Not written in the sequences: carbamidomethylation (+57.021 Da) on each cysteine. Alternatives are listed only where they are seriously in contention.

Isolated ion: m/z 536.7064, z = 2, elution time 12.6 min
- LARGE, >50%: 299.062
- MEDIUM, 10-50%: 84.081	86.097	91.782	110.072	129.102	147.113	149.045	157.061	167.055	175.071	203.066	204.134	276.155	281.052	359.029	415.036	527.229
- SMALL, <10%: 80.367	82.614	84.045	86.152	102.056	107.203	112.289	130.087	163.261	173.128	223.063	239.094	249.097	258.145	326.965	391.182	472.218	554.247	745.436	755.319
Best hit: SDDNSYDEK - 99%
Chemical formula: C42H61N11O22; Calculated monoisotopic mass: 1071.3993 Da; Precursor error: -0.9 ppm; Intensity explained: 33%; Backbone bonds with an ion: 6 of 8; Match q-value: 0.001; Protein match: Serine--tRNA ligase, cytoplasmic (Sars1, P26638); Species: Mus musculus; Measured neutral mass: 1071.398 Da; Residues the ladder does not order: S1-D2, N4-S5
Peak identities:
ion	m/z
immonium E-H2O	84.045
immonium K-NH3	84.081
immonium E	102.056
y1-H2O	129.102
y1-NH3	130.087
y1	147.113
a2	175.071
b2	203.066
y2-H2O	258.145
y2	276.155
y3	391.182
y4	554.247
y6	755.319

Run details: The sample derives from Mus musculus. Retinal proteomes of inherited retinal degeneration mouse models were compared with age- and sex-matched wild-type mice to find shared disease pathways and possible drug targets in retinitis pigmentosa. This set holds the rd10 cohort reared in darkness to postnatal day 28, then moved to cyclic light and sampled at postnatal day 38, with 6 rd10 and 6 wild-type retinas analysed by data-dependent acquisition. Sample details: material: retina; genotype: Pde6b rd10 homozygous; health: retinitis pigmentosa model; time: postnatal day 38; setting: dark rearing to postnatal day 28, then cyclic light rearing for 9 days; sex: female. Digest: trypsin. Note that the data were acquired on Q Exactive with HCD fragmentation.